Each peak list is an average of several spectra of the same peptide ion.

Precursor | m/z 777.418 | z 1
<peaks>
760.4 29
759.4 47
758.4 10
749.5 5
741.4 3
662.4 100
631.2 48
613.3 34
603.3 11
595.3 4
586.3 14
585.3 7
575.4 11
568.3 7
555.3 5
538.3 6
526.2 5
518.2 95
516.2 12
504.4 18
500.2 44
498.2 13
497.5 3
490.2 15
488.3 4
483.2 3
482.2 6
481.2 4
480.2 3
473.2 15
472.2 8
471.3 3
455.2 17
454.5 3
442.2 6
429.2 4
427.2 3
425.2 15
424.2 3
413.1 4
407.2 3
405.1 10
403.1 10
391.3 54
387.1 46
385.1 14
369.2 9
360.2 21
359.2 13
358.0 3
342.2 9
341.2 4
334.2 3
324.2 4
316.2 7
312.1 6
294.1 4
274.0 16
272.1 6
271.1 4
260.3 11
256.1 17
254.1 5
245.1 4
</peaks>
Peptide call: DSAIMLK
Confidence: confident
Could also be: nothing close
Mods: none | Elemental formula: C33H60N8O11S | Backbone bonds with an ion: 6 of 6 | Source protein: Ovotransferrin (P02789) | Location: 321-327 | Organism: Gallus gallus | Residues whose order the peaks leave open: none
Peak annotations: 260.3 is y2 | 274.0 is b3 | 359.2 is a4 | 369.2 is b4-H2O | 387.1 is b4 | 391.3 is y3 | 490.2 is a5 | 500.2 is b5-H2O | 504.4 is y4 | 518.2 is b5 | 575.4 is y5 | 603.3 is a6 | 613.3 is b6-H2O | 631.2 is b6 | 662.4 is y6 | 759.4 is prec-H2O

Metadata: The sample analysed here came from Gallus gallus. Tandem mass spectra were obtained by CID. The fragment scans are low resolution (about ±0.5 m/z).